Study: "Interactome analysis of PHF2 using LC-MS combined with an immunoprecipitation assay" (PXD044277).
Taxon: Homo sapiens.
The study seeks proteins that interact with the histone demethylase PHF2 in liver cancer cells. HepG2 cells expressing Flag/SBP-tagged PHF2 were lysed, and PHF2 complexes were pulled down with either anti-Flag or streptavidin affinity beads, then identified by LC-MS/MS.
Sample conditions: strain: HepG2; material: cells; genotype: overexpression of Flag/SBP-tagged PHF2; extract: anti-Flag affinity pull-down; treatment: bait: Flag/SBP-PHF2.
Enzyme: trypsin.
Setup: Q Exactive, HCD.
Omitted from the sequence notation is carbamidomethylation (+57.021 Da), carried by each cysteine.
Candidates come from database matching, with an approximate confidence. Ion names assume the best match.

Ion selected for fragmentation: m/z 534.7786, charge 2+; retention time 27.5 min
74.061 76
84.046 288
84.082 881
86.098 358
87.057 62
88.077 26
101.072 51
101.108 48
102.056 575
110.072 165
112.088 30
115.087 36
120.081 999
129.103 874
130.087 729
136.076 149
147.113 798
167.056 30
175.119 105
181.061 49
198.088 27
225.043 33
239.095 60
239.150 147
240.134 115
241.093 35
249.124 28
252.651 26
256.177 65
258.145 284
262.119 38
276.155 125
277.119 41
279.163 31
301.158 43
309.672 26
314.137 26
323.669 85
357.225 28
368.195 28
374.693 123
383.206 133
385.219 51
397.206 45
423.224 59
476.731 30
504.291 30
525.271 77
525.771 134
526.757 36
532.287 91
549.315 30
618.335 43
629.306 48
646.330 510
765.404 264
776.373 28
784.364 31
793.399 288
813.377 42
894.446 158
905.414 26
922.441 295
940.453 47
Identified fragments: y1 (147.113); y2 (276.155); y3 (423.224); y6 (813.377); b2 (256.177); b3 (385.219); b4 (532.287); b5 (646.330); b5++ (323.669); b6 (793.399); b6++ (397.206); b7 (922.441); y1-H2O (129.103); y1-NH3 (130.087); y2-H2O (258.145); y7-NH3++ (476.731); b2-NH3 (239.150); b3-NH3 (368.195); b5-NH3 (629.306); b6-NH3 (776.373); b7-NH3 (905.414); a3 (357.225); a4 (504.291); a5 (618.335); a6 (765.404); a7 (894.446); prec-H2O++ (525.771); internal-EF-CO (249.124); internal-FN (262.119); internal-EF (277.119); E-H2O immonium (84.046); K-NH3 immonium (84.082); N immonium (87.057); K immonium (101.108); E immonium (102.056); R-NH3 immonium (112.088); F immonium (120.081)
Candidate sequences: {"VREFNFEK": "99%"}
Modifications: none
Bonds covered: 6 of 7
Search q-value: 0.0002
Organism: Homo sapiens
Order not shown by the fragments: V1-R2